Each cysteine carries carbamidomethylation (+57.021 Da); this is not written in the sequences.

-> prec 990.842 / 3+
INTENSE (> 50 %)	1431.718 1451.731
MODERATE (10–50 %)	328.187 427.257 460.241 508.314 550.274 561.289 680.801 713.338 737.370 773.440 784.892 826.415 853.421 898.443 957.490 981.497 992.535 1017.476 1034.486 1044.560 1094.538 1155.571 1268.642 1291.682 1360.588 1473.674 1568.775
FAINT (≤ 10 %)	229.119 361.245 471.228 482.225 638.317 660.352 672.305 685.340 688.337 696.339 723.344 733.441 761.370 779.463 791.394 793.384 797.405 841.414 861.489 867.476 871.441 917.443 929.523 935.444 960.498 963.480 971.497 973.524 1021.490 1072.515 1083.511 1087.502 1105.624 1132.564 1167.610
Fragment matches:
733.441: y_7
861.489: y_8 +Q
992.535: y_9 +M
1105.624: y_10 +L
1291.682: y_12 +GE
957.490: b_9
1094.538: b_10 +H
981.497: b_19-NH3 2+
Shortlist:
1) SEDEKVVGIHFVGPNAGELMQGFALAVR | 0.90
PTMs: none
Chemical formula: C132H208N36O40S
Theoretical neutral mass: 2969.5069 Da
Share of listed intensity explained: 12%
From protein: Thioredoxin reductase (BN1205_093780, B6KA42)
Species: Toxoplasma gondii
Measured neutral mass: 2969.504 Da
Order not fixed by the main ion series: S1-I9, F11-A16, G17-E18, G22-R28

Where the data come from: Organisms in this study: Homo sapiens and Toxoplasma gondii RH. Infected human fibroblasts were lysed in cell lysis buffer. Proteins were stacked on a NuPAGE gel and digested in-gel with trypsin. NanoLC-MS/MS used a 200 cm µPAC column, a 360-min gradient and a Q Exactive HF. The sample: strain: RH AP2XII-1 mAID / AP2XI-2 mAID; material: infected human foreskin fibroblast cells; genotype: AP2XII-1 and AP2XI-2 conditional double knockdown (auxin-inducible degron); treatment: indole-3-acetic acid (AP2 depletion); time: 48 h; medium: DMEM with 10% fetal bovine serum. Protease for the digest: trypsin. Recorded on Q Exactive HF.